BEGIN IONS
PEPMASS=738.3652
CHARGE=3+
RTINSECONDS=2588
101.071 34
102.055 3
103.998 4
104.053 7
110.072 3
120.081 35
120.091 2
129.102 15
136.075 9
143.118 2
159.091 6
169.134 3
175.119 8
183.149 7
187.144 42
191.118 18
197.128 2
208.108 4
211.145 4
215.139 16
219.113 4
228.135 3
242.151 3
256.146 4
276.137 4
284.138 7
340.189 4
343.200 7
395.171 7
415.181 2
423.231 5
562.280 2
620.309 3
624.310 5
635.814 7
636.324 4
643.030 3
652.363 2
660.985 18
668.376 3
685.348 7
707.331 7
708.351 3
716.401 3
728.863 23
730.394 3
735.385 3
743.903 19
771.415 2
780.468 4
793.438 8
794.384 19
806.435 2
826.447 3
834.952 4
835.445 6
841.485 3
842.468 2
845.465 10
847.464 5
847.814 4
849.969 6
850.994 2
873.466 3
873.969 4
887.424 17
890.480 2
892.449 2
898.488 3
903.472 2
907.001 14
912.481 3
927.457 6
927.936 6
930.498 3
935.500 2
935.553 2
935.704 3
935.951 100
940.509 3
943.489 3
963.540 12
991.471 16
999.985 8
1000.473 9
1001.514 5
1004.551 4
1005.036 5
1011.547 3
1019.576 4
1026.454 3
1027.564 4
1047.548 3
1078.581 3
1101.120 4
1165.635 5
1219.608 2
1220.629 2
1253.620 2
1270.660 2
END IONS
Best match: TLQPWMSVFYDETGAVGRR
Probability correct: 0.99
Competing matches: -
Modified residues: none | Calculated mass: 2212.0735 Da | Bonds covered: 10 of 18 | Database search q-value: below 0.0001 | Organism: Akkermansia muciniphila | Order not shown by the fragments: T1-L2, Y10-D11, E12-R18
Assigned peaks:
y(16)^2	935.951
a(2)	187.144
F immonium	120.081
Q immonium	101.071
y(13)^2	728.863
y(14)^2	794.384
y(15)^2	887.424
b(2)	215.139
y(17)-17^2	991.471
y(8)	845.465
Y immonium	136.075
y(17)^2	999.985
y(1)	175.119
y(11)^2	635.814
PW internal	284.138
b(3)	343.200
M immonium	104.053
y(12)^2	685.348
W immonium	159.091
y(8)^2	423.231
PW-28 internal	256.146
E immonium	102.055
LQ internal	242.151
GAV internal	228.135
PWM internal	415.181
b(2)-18	197.128
y(10)^2	562.280

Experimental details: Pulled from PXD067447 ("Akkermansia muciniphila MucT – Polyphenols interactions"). The analysed material came from Akkermansia muciniphila ATCC BAA-835. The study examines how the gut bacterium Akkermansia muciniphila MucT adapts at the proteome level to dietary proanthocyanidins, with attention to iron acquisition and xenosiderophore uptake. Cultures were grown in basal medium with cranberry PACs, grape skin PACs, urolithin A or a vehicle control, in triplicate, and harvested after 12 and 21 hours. Experimental condition: strain: MucT (ATCC BAA-835); material: cells; medium: basal medium; treatment: vehicle control; time: 12 h. Protein digestion was performed with trypsin. Instrument and fragmentation method: Orbitrap Exploris 480, HCD.